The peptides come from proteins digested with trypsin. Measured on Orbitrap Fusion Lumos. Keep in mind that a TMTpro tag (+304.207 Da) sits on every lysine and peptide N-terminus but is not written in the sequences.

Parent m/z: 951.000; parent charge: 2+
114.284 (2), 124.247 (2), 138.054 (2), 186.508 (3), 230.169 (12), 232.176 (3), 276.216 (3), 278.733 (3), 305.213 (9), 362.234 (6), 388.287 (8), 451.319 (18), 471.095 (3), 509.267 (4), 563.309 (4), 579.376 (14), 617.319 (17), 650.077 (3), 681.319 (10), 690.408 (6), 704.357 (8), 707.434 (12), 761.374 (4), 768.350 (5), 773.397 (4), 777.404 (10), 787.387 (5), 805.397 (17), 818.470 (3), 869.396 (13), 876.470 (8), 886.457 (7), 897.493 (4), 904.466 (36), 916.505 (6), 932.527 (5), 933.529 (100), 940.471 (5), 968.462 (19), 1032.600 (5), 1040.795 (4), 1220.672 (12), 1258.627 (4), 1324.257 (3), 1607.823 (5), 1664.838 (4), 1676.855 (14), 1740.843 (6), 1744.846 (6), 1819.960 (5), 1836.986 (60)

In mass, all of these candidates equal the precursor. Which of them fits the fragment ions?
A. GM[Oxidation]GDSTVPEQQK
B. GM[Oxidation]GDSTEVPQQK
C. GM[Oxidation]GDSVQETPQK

A - GM[Oxidation]GDSTVPEQQK.

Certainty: firm, 99%
Peak annotations:
| m/z | ion |
|---|---|
| 451.319 | y1 |
| 579.376 | y2 |
| 707.434 | y3 |
| 933.529 | y5 |
| 1032.600 | y6 |
| 1220.672 | y8 |
| 362.234 | b1 |
| 509.267 | b2 |
| 681.319 | b4 |
| 768.350 | b5 |
| 869.396 | b6 |
| 968.462 | b7 |
| 690.408 | y3-17 |
| 818.470 | y4-18 |
| 916.505 | y5-17 |
| 761.374 | y11-18^2 |
| 617.319 | b4-64 |
| 805.397 | b6-64 |
| 904.466 | b7-64 |
| 1258.627 | b10-64 |
| 940.471 | a7 |
| 305.213 | tag ion |